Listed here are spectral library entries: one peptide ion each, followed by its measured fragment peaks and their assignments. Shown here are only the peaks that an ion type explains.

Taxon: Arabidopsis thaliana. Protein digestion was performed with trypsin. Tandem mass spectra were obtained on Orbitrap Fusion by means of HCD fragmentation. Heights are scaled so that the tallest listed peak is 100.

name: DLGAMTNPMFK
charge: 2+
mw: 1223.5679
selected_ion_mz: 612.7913
mass: [86.096,201.123,229.118,286.141,294.182,357.176,522.275,636.320,737.366,868.405,939.437,996.465]
int: [10,100,30,35,12,10,39,12,30,29,14,49]
ion: ["immonium L/I","a2","b2","b3","y2","b4","y4","y5","y6","y7","y8","y9"]
How sure: 0.99

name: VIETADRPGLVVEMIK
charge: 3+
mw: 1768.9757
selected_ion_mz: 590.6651
mass: [129.102,130.086,147.113,185.165,213.160,215.139,243.133,260.197,328.187,391.238,520.280,571.341,619.346,628.855,664.372,714.897,770.412,779.418,835.958,985.577]
int: [7,8,13,73,20,3,6,10,3,9,7,11,4,6,6,41,24,100,13,4]
ion: ["y1-H2O","y1-NH3","y1","a2","b2","int. IE-CO","int. IE","y2","int. VVE","y3","y4","y10²⁺","y5","y11²⁺","y12²⁺","y13²⁺","y14-H2O²⁺","y14²⁺","y15²⁺","y9"]
How sure: 0.95
Could also be: VIETADRPGVLVEMIK (prob. 0.05)